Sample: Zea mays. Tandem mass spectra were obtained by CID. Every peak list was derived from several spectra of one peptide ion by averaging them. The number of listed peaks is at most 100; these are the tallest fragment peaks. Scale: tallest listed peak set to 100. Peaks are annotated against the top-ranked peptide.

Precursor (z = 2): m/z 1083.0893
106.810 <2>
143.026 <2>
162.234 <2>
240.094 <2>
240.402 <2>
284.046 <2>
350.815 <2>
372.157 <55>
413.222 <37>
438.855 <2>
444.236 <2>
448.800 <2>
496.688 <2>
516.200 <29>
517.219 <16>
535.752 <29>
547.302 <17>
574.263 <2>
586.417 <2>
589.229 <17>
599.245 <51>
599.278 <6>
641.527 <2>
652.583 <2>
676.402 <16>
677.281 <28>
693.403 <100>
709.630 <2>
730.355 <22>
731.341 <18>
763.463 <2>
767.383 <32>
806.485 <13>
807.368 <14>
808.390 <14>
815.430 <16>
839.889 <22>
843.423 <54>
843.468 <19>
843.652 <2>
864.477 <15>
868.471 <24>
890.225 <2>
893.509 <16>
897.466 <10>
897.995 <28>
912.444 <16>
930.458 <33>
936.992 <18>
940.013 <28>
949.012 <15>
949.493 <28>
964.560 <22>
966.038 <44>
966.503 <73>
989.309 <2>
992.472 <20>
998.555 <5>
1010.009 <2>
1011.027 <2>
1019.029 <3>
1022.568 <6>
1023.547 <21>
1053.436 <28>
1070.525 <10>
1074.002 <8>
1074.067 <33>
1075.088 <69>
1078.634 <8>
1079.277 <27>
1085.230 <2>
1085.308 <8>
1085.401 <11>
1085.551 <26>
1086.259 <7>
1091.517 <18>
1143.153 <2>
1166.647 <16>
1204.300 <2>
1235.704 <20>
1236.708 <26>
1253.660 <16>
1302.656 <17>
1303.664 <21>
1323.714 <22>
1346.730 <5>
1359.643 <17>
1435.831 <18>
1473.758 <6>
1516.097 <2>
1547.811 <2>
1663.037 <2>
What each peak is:
372.157  b3+
516.200  b5+
535.752  b11-H2O++
547.302  internal PALHQ
599.245  b6-H2O+
676.402  y6-NH3+
693.403  y6+
730.355  b7+
806.485  y7+
815.430  a8+
843.423  b8+
868.471  b18-H2O++
912.444  b9-H2O+
930.458  b9+
936.992  b19-H2O++
964.560  y9+
966.038  y19++
1010.009  b20++
1070.525  b11-H2O+
1074.067  parent-H2O++
1235.704  y12+
1236.708  y12+ isotope
1302.656  b13+
1303.664  b13+ isotope
1359.643  b14+
1435.831  y14+
Top hit: AYHGSTLISASLTGLPALHQK
Confidence: confident
Molecular formula: C97H157N27O29
Theoretical neutral mass: 2164.1641 Da
Share of listed intensity explained: 47%